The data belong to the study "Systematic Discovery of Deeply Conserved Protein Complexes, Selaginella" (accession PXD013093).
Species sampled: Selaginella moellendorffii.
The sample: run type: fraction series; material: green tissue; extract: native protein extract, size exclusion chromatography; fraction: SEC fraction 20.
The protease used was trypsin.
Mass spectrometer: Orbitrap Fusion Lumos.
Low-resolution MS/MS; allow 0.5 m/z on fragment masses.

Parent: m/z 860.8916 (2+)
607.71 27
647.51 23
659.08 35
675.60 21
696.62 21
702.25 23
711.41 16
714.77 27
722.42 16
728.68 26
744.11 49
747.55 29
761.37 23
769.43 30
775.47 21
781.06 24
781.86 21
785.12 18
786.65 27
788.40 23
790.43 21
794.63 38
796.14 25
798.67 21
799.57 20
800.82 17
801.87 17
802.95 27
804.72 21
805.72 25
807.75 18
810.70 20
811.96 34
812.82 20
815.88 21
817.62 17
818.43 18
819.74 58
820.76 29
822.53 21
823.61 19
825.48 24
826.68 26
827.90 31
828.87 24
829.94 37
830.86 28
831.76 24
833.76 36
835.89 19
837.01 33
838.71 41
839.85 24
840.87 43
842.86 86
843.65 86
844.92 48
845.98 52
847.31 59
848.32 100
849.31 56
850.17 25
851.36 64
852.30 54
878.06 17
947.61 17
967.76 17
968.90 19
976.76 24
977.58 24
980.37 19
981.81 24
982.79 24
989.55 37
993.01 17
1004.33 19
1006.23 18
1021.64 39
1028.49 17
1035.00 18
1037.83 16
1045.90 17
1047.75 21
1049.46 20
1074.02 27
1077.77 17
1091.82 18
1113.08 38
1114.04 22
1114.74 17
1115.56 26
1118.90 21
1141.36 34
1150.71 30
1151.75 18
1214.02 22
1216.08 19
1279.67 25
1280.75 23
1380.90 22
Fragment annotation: 775.47 = y6; 1021.64 = y8 +DM; 1279.67 = y10 +EE; 1280.75 = y10 M+1
Best candidate: LNLTEEDMQEDLDR, 90%
Modified residues: none
Chemical formula: C69H113N19O30S
Calculated monoisotopic mass: 1719.7621 Da
Bond coverage: 3 of 13
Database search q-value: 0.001
Precursor neutral mass: 1719.769 Da
Order not shown by the fragments: L1-T4, D7-M8, Q9-R14